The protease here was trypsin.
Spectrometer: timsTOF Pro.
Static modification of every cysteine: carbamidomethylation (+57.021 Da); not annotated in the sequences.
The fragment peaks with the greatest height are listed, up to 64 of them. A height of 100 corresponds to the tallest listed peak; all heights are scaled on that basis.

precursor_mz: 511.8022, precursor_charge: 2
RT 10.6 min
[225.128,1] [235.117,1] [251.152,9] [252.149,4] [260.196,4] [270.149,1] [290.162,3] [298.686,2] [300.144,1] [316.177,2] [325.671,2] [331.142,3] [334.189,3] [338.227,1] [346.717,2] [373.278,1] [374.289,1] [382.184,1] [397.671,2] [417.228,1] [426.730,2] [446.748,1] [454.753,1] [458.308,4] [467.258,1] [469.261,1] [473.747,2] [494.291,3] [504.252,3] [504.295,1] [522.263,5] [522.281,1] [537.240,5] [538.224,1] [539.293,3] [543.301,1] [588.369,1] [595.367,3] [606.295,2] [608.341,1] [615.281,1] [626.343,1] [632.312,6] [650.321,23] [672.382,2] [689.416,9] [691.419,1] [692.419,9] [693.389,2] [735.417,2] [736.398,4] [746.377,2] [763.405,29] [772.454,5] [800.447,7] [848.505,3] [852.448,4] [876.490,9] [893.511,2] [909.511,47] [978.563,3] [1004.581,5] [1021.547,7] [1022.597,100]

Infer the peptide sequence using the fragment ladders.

Precursor record: m/z 511.8022 | charge 2+ | neutral mass 1021.590 Da.

y series, C-terminal end first, starting from the mass of water plus a proton (19.018):
y2 260.196: +241.178 = a gap that could be K + L/I
y3 373.278: +113.082 = L/I
y5 588.369: +215.091 = a gap that could be N + T, or Q + S
y6 689.416: +101.047 = T
y7 772.454: +83.038 = T(-18.01)
y8 909.511: +137.057 = H
Gap between the last y ion and the whole peptide (MH+): 113.09 = L/I

Starting from a proton (1.007), the b series reads from the N-terminus:
b2 251.152: +250.145 = a gap that could be H + L/I
b3 334.189: +83.037 = T(-18.01)
b5 522.263: +188.074 = a gap that could be G + M, or S + T
b6 650.321: +128.058 = Q
b7 763.405: +113.084 = L/I
b8 876.490: +113.085 = L/I
Interval from the last b ion to the full peptide (MH+ less H2O): 128.10 = K

b 522.263 plus y 588.369 differs from the neutral mass plus two protons by 87.03 = S

Peptide matched to the spectrum: LHT(-h2o)TSQLLK, computed mass 1021.592 Da. The mass differences alone cannot distinguish L from I.

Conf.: 90%
Fragment annotation: y2+ (260.196), y3+ (373.278), y5+ (588.369), y6+ (689.416), y7+ (772.454), y8+ (909.511), b2+ (251.152), b3+ (334.189), b5+ (522.263), b6+ (650.321), b7+ (763.405), b8+ (876.490), y6-NH3+ (672.382), y8-NH3++ (446.748), b3-H2O+ (316.177), b4-H2O+ (417.228), b5-H2O+ (504.252), b6-H2O+ (632.312), b7-NH3+ (746.377), prec+ (1022.597)